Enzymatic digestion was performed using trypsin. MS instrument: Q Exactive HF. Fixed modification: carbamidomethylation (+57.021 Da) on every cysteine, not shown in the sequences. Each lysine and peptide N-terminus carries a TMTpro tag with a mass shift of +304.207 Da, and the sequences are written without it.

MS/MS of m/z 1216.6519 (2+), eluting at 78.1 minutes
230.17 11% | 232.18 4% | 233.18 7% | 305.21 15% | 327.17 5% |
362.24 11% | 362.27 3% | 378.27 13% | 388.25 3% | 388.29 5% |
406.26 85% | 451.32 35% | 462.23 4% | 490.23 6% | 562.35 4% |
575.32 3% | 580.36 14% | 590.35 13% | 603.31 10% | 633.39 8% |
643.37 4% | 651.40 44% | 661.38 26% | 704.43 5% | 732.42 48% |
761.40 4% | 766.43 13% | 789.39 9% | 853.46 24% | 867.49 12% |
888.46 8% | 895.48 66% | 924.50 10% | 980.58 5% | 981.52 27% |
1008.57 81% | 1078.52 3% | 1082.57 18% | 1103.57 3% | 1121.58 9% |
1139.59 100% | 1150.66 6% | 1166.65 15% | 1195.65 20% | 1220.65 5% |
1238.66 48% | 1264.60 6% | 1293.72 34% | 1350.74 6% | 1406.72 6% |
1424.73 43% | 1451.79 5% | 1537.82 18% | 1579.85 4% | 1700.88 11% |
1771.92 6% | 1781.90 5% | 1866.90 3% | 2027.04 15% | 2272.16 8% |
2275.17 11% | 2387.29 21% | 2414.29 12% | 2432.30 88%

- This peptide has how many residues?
  18 residues.

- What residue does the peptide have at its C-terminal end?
  Lysine, written K.

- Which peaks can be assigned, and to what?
  y1 +K (451.32); y2 +E (580.36); y3 +A (651.40); y4 +D (766.43); y5 +S (853.46); y6 +A (924.50); y7 +G (981.52); y8 +T (1082.57); y9 +G (1139.59); y10 +V (1238.66); y11 +W (1424.73); y12 +L (1537.82); y13 +Y (1700.88); y14 +A (1771.92); y17 +PSA (2027.04); b1 +T (406.26); b3 +PS (590.35); b4 +A (661.38); b5 +A (732.42); b6 +Y (895.48); b7 +L (1008.57); b9 +WV (1293.72); b10 +G (1350.74); b11 +T (1451.79); b13 +GA (1579.85); b15 +SD (1781.90); y3-18 (633.39); y9-18 (1121.58); y10-18 (1220.65); y11-18 (1406.72); b4-18 (643.37); a1 (378.27); a3 (562.35); a5 (704.43); a6 (867.49); a7 (980.58); parent (2432.30); internal PSAA (327.17); internal PSAAY (490.23); internal PSAAYL (603.31); whole tag (305.21)

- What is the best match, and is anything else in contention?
  TPSAAYLWVGTGASDAEK, near certain, 99%

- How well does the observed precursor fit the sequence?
  Computed m/z 1216.6513, giving +0.5 ppm error.

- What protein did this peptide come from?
  Gelsolin (Gsn, Q68FP1), residues 596 to 613.

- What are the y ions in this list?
  y1, y2, y3, y4, y5, y6, y7, y8, y9, y10, y11, y12, y13, y14 and y17.

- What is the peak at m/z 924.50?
  Assignment for m/z 924.50: y6, i.e. the last 6 residues (ASDAEK), charge 1+.